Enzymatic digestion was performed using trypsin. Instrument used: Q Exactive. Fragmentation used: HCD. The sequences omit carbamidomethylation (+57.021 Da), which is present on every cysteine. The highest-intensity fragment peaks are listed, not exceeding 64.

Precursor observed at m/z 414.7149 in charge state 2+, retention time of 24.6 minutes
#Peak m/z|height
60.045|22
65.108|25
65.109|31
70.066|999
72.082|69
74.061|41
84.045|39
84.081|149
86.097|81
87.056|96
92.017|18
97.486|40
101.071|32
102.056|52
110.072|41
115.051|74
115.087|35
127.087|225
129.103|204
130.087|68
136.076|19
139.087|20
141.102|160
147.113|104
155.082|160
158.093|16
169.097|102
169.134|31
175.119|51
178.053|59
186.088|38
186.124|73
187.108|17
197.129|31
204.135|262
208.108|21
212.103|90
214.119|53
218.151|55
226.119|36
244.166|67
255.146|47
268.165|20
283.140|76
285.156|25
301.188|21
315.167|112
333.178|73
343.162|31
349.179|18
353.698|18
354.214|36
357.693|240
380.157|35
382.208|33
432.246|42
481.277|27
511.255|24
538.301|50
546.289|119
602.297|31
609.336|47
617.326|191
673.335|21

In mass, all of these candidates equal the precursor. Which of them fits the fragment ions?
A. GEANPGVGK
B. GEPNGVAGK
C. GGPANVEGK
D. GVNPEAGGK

Answer: C
The matched b and y ions number 2 for A, 2 for B, 10 for C and 2 for D.

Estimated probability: 0.99
Annotated peaks: 70.066 (immonium P), 72.082 (immonium V), 84.045 (immonium E-H2O), 84.081 (immonium K-NH3), 87.056 (a(2)), 102.056 (immonium E), 115.051 (b(2)), 127.087 (int GP-CO), 129.103 (y(1)-H2O), 130.087 (y(1)-NH3), 141.102 (int PA-CO), 147.113 (y(1)), 155.082 (int GP), 158.093 (int AN-CO), 169.097 (int PA), 186.088 (int AN), 186.124 (y(2)-H2O), 187.108 (y(2)-NH3), 204.135 (y(2)), 212.103 (b(3)), 214.119 (int NV), 226.119 (int GPA), 255.146 (a(4)), 283.140 (b(4)), 285.156 (int ANV), 315.167 (y(3)-H2O), 333.178 (y(3)), 343.162 (int NVE), 349.179 (y(7)-NH3²⁺), 357.693 (y(7)²⁺), 380.157 (b(5)-NH3), 382.208 (int PANV), 432.246 (y(4)), 511.255 (int PANVE), 546.289 (y(5)), 617.326 (y(6))